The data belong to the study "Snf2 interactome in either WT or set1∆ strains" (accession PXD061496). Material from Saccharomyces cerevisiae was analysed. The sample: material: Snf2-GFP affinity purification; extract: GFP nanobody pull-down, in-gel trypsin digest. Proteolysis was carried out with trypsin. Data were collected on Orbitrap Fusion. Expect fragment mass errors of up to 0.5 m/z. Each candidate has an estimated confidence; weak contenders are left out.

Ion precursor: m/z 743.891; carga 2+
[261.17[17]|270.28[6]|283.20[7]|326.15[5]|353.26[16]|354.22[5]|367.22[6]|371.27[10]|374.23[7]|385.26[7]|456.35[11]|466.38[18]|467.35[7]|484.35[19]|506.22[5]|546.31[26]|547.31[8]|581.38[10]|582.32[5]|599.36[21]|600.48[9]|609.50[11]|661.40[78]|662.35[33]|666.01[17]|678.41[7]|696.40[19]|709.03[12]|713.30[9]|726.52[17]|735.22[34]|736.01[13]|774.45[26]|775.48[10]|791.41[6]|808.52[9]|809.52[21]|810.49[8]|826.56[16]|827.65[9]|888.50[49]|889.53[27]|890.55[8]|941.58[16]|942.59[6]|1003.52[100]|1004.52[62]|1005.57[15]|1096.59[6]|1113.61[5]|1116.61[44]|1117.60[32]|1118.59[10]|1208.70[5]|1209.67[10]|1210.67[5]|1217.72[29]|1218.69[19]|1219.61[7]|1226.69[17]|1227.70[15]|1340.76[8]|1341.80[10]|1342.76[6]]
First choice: VGLTLDNIDD[+57.0215]INK
Reliability: good
Modifications: carbamidomethylation on D10; Chemical formula: C63H107N17O24; Calculated mass: 1485.7675 Da; Intensity explained: 86%; Protein's organism: Saccharomyces cerevisiae; Order taken from the database: V1-G2
Labelled peaks:
y(2): 261.17
b(3): 270.28
b(4)-18: 353.26
b(4): 371.27
y(3): 374.23
a(5): 456.35
b(5)-18: 466.38
b(5): 484.35
y(4): 546.31
y(4) isotope: 547.31
b(6)-18: 581.38
b(6)-18 isotope: 582.32
b(6): 599.36
b(6) isotope: 600.48
y(10)^2: 609.50
y(5): 661.40
y(5) isotope: 662.35
y(11)^2: 666.01
b(7)-17: 696.40
b(7): 713.30
precursor-18^2: 735.22
y(6): 774.45
y(6) isotope: 775.48
b(8)-18: 808.52
b(8)-17: 809.52
b(8)-17 isotope: 810.49
b(8): 826.56
b(8) isotope: 827.65
y(7): 888.50
y(7) isotope: 889.53
b(9): 941.58
b(9) isotope: 942.59
y(8): 1003.52
y(8) isotope: 1004.52
b(10)-17: 1096.59
b(10): 1113.61
y(9): 1116.61
y(9) isotope: 1117.60
b(11)-18: 1208.70
b(11)-17: 1209.67
b(11)-17 isotope: 1210.67
y(10): 1217.72
y(10) isotope: 1218.69
b(11): 1226.69
b(11) isotope: 1227.70
b(12): 1340.76